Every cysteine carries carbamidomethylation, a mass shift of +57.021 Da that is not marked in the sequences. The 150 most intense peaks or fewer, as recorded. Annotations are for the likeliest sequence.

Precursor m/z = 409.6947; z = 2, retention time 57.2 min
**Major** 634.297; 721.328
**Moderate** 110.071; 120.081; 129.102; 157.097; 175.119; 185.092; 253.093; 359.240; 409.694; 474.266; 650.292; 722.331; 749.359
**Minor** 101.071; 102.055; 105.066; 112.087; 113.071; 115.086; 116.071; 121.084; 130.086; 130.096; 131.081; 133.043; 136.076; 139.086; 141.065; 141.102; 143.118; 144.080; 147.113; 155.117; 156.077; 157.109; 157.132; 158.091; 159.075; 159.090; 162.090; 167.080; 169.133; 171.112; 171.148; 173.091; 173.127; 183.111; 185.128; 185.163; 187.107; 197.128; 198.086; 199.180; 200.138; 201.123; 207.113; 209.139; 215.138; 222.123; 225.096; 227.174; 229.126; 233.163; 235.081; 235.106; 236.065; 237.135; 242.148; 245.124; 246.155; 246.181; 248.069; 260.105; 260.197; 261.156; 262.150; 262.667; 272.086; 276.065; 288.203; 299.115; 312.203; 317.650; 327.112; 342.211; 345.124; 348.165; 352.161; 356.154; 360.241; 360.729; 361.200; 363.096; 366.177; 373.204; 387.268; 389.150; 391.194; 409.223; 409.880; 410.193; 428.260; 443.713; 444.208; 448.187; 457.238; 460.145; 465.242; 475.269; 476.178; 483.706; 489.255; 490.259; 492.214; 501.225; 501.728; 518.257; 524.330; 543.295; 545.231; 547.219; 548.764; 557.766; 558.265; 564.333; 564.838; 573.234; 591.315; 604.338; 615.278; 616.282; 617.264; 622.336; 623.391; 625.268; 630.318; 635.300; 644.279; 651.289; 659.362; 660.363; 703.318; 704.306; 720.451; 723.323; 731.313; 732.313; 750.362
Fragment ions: 112.087 -> imm(R-NH3), 133.043 -> imm(C(cam)), 157.097 -> a2, 157.109 -> y1-H2O, 157.132 -> int LA-CO, 158.091 -> y1-NH3, 167.080 -> b2-H2O, 175.119 -> y1, 185.092 -> b2, 185.128 -> int LA, 229.126 -> y2-NH3, 246.155 -> y2, 248.069 -> int SC, 276.065 -> int CD, 317.650 -> y5^2+, 327.112 -> b3-H2O, 342.211 -> y3-NH3, 345.124 -> b3, 352.161 -> y6-H2O^2+, 359.240 -> y3, 360.241 -> y3 iso1, 363.096 -> int SCD, 389.150 -> int CDL, 409.694 -> precursor^2+, 410.193 -> precursor^2+ iso1, 457.238 -> y4-NH3, 460.145 -> b4, 474.266 -> y4, 475.269 -> y4 iso1, 476.178 -> int SCDL, 573.234 -> b5, 617.264 -> y5-NH3, 634.297 -> y5, 635.300 -> y5 iso1, 703.318 -> y6-H2O, 704.306 -> y6-NH3, 721.328 -> y6, 722.331 -> y6 iso1
Proposed peptide: PSCDLAR [0.99]
Mods: only the fixed ones
Monoisotopic mass: 817.3752 Da
Cleavages seen: 6 of 6
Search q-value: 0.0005
Species: Mus musculus
Specificity: one end was not made by the enzyme

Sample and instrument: Derived from Mus musculus. Sample conditions: genotype: wild type; material: intestine; extract: integral membrane fraction (carbonate-extracted); time: adult. Enzyme used for proteolysis: trypsin.